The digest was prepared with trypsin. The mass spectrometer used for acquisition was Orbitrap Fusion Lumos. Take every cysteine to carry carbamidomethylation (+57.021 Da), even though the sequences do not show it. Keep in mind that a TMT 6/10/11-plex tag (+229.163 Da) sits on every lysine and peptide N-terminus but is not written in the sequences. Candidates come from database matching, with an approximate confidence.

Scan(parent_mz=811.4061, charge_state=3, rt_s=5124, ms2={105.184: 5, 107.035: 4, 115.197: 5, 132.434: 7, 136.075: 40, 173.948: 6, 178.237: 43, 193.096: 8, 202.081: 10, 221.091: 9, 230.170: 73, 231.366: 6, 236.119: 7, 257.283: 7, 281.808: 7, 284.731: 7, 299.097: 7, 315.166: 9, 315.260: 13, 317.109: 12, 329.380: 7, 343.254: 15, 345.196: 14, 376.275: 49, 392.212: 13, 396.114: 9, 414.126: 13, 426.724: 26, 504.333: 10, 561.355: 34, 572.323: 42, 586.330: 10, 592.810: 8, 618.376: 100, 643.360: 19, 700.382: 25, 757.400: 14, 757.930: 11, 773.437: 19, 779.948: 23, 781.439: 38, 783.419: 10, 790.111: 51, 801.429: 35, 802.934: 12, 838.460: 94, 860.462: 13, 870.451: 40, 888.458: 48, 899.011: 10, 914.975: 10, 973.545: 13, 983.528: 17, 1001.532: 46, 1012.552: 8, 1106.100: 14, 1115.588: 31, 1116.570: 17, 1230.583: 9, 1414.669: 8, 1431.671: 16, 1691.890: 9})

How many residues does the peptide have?
20 residues long.

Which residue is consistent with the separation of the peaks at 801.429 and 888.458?
They sit 87.029 apart, and that matches serine (S) (residue mass 87.032).

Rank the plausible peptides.
1) IGGDAGTSLNSNDYGYGGQK	99%

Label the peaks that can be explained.
136.075: Imm-Y
193.096: internal-YG-CO
202.081: internal-NS
221.091: internal-YG
230.170: intact tag
299.097: internal-SND-H2O
315.166: internal-SLN
315.260: a1+
317.109: internal-SND
343.254: b1+
376.275: y1+
504.333: y2+
561.355: y3+
572.323: b4+
618.376: y4+
643.360: b5+
700.382: b6+
773.437: a7+
781.439: y5+
783.419: b7-H2O+
801.429: b7+
838.460: y6+
860.462: a8+
870.451: b8-H2O+
888.458: b8+
983.528: b9-H2O+
1115.588: b10+
1230.583: y9+
1414.669: b13-NH3+

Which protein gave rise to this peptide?
K Homology domain-containing protein (FUBP1, A0ABI7XHV3), residues 45 to 64.

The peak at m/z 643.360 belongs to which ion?
What appears at m/z 643.360 is b5+, namely the first 5 residues (IGGDA), charge 1+.